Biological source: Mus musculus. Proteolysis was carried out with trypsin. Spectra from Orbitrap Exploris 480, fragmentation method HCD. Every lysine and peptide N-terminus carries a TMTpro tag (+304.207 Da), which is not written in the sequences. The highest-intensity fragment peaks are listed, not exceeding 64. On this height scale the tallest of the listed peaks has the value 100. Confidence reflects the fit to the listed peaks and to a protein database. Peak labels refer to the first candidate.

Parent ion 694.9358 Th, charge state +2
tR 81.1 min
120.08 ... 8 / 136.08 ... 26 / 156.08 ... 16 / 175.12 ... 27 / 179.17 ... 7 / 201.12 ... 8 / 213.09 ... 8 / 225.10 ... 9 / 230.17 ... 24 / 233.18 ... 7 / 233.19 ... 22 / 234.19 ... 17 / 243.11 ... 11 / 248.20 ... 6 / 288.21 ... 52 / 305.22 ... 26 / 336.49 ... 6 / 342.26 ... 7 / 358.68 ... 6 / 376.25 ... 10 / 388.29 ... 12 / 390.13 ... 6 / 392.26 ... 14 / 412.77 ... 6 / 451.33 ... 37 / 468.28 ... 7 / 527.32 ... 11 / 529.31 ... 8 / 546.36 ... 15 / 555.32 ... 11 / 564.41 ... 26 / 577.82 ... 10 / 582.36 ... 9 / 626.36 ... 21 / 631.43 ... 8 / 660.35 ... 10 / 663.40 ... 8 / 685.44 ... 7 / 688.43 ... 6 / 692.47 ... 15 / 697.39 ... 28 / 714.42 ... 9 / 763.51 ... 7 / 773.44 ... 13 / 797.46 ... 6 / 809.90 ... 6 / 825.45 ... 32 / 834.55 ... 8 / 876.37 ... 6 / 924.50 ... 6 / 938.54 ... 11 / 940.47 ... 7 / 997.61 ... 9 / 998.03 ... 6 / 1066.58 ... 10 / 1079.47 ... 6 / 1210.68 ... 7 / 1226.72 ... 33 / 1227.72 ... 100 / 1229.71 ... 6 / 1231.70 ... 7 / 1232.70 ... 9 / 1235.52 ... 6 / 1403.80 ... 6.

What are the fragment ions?
451.33: y1 +K
564.41: y2 +L
692.47: y3 +Q
763.51: y4 +A
997.61: y6 +HP
529.31: b2 +SH
626.36: b3 +P
697.39: b4 +A
825.45: b5 +Q
938.54: b6 +L
797.46: a5
305.22: intact tag

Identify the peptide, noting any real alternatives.
1. SHPAQLK (98%)

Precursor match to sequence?
The deviation from the calculated m/z of 694.9289 is +9.9 ppm.

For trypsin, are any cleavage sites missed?
Missed sites: 0.